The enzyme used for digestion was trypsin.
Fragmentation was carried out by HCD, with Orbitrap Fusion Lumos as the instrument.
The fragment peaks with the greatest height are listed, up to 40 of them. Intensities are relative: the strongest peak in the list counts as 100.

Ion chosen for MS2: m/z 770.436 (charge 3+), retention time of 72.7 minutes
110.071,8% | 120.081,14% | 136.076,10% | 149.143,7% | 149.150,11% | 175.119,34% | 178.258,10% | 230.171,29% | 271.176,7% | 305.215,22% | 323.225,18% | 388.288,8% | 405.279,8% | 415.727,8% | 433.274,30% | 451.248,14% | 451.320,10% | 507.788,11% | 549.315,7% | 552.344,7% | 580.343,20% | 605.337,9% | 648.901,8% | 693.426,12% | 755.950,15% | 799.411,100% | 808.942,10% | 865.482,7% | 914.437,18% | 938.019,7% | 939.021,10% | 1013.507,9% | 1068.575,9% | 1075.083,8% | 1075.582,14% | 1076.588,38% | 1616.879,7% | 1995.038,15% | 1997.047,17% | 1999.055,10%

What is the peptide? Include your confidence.
[+304.2071]-QFLGNK[+304.2071]VDSYGGFLR [99%]

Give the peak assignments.
120.081 Imm-F, 136.076 Imm-Y, 175.119 y1, 271.176 y2-NH3, 305.215 cleaved tag, 405.279 a1, 433.274 b1, 549.315 y5, 552.344 a2, 580.343 b2, 648.901 b6++, 693.426 b3, 755.950 b8++, 799.411 y7, 808.942 y12++, 865.482 y13++, 914.437 y8, 938.019 b12++, 939.021 y14++, 1013.507 y9, 1616.879 y12

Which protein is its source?
Basement membrane-specific heparan sulfate proteoglycan core protein (Hspg2, Q05793), residues 601 to 615.

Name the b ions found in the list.
b1, b2, b3, b6, b8 and b12.

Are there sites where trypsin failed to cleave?
Yes: after K6 (1 in all).